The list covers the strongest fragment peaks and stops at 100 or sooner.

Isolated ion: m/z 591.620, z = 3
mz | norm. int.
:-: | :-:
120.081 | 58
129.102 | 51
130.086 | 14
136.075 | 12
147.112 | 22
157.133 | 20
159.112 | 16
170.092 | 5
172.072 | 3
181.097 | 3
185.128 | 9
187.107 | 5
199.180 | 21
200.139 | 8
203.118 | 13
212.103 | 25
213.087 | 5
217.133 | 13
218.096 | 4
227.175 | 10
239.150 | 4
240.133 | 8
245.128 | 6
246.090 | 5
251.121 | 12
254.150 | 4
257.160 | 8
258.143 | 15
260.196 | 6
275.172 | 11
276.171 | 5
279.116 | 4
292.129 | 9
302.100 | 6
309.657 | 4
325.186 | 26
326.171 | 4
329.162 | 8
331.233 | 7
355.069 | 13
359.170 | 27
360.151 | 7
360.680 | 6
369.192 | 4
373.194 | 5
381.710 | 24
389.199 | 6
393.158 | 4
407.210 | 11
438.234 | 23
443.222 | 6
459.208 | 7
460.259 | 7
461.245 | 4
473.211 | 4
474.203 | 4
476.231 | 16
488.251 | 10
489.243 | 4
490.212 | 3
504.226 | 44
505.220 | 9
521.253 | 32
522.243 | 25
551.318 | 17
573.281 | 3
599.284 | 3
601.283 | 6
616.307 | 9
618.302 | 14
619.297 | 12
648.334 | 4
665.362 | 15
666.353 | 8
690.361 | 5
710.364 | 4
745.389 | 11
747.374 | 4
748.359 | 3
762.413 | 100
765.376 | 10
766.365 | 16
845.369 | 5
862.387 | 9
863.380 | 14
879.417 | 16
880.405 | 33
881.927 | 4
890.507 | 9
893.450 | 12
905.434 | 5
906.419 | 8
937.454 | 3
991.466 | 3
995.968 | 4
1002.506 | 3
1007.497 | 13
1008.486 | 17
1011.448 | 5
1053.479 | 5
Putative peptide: KFMNPFN(deam)MPNLYQK [0.98]
Modifications: deamidation on N7
Protein match: Stress-induced-phosphoprotein 1 (STIP1, P31948)
Precursor neutral mass: 1771.838 Da
Order taken from the database: K1-F2
Assigned peaks: 120.08 (F immonium), 129.10 (y1-H2O), 130.09 (y1-NH3), 136.08 (Y immonium), 147.11 (y1), 212.10 (internal NP), 217.13 (internal PF-CO), 218.10 (internal MN-CO), 245.13 (internal PF), 246.09 (internal MN), 251.12 (internal FM-CO), 257.16 (y2-H2O), 258.14 (y2-NH3), 275.17 (y2), 276.17 (b2), 279.12 (internal FM), 292.13 (internal YQ), 309.66 (b5²⁺), 325.19 (internal PNL), 359.17 (internal NPF), 373.19 (y6-NH3²⁺), 381.71 (y6²⁺), 389.20 (b3-H2O), 393.16 (internal FMN), 407.21 (b3), 438.23 (y3), 488.25 (internal PNLY), 490.21 (internal FMNP), 504.23 (b4-NH3), 521.25 (b4), 551.32 (y4), 601.28 (b5-NH3), 616.31 (internal PNLYQ), 618.30 (b5), 648.33 (y5-NH3), 665.36 (y5), 745.39 (y6-NH3), 762.41 (y6), 765.38 (b6), 862.39 (b7-H2O), 863.38 (b7-NH3), 880.41 (b7), 893.45 (y7), 991.47 (y8-NH3), 1008.49 (y8), 1011.45 (b8)

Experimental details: Source species: Homo sapiens. The protein sample was treated with trypsin for digestion. Note that fragmentation was by HCD.